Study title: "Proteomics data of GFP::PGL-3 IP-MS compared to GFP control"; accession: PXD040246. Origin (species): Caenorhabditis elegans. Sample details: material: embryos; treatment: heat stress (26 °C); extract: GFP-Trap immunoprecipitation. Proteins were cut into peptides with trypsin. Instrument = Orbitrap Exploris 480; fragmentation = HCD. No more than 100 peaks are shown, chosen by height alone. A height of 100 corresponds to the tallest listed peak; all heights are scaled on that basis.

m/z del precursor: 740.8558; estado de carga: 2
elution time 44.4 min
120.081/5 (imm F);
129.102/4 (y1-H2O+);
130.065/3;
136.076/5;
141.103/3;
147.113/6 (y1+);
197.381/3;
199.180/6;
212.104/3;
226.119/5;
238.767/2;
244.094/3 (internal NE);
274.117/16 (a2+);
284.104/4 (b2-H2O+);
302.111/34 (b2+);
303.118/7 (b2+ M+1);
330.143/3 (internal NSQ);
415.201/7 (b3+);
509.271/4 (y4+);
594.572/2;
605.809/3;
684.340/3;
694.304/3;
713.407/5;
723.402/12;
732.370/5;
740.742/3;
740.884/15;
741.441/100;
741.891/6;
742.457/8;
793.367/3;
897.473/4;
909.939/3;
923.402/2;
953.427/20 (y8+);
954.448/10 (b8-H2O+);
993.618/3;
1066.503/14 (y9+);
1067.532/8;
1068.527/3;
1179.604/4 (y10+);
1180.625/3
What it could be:
#1 DWILSNENSQFK	probable
Formula: C66H97N17O22 | Theoretical neutral mass: 1479.6994 Da | Mass error: -1.6 ppm | Intensity explained: 39% | Bonds covered: 5 of 11 | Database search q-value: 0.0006 | Protein match: Transmembrane protein (CELE_W05F2.3, Q9TYT8) | Residues: 143-154 | Stretches of unproven order: D1-W2, S5-N8, S9-F11